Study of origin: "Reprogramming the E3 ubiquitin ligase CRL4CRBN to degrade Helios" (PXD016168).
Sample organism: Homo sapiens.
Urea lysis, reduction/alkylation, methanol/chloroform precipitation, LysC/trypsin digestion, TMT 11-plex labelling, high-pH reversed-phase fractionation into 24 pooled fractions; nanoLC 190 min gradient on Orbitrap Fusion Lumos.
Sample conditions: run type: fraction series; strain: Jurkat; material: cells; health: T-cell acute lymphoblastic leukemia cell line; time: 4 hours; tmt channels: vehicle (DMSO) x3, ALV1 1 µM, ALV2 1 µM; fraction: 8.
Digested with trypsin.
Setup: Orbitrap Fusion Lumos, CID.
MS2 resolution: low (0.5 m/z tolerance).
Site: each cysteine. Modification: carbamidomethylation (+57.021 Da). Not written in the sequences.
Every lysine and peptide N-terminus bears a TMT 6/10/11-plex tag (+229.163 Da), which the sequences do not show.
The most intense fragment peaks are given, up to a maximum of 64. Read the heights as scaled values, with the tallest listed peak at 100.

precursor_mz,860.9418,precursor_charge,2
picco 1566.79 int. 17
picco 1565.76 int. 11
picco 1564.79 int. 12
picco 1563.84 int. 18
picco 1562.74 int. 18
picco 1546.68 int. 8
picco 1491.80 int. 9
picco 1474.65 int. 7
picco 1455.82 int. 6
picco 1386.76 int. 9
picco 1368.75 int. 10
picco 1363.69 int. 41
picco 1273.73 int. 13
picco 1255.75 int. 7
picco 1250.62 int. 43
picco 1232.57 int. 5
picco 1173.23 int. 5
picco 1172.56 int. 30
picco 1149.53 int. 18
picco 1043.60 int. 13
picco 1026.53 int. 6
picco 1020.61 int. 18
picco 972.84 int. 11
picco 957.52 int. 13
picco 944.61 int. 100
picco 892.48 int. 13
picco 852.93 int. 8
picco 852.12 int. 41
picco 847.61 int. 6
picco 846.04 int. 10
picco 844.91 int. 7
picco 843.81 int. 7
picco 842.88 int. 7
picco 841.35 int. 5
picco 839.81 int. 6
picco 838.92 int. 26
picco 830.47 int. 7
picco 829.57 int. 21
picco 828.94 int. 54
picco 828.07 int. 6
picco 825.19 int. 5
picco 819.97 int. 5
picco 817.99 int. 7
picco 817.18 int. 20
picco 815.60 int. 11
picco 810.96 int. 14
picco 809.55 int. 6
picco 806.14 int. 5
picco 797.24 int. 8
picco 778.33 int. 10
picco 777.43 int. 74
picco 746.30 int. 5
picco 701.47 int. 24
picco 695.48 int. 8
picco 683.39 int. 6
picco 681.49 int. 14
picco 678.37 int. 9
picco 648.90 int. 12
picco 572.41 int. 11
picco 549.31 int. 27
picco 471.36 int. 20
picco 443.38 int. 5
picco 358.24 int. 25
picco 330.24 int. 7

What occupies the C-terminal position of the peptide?
R, arginine.

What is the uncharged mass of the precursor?
1719.869 Da = 2 × (m/z − 1.00728).

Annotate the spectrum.
549.31  y4
678.37  y5
777.43  y6
892.48  y7
1020.61  y8
1149.53  y9
1250.62  y10
1363.69  y11
358.24  b1
471.36  b2
572.41  b3
701.47  b4
829.57  b5
944.61  b6
1043.60  b7
1172.56  b8
1273.73  b9
1386.76  b10
1546.68  b11
1232.57  y10-H2O
683.39  b4-H2O
1026.53  b7-NH3
1255.75  b9-H2O
1368.75  b10-H2O
330.24  a1
443.38  a2
852.12  precursor-H2O++
778.33  y6 isotope
830.47  b5 isotope

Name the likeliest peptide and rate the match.
QLTEQDVETICR - 99%

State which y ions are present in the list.
y4, y5, y6, y7, y8, y9, y10 and y11.

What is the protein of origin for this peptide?
Chromodomain-helicase-DNA-binding protein 7 (CHD7, Q9P2D1), residues 1633 to 1644.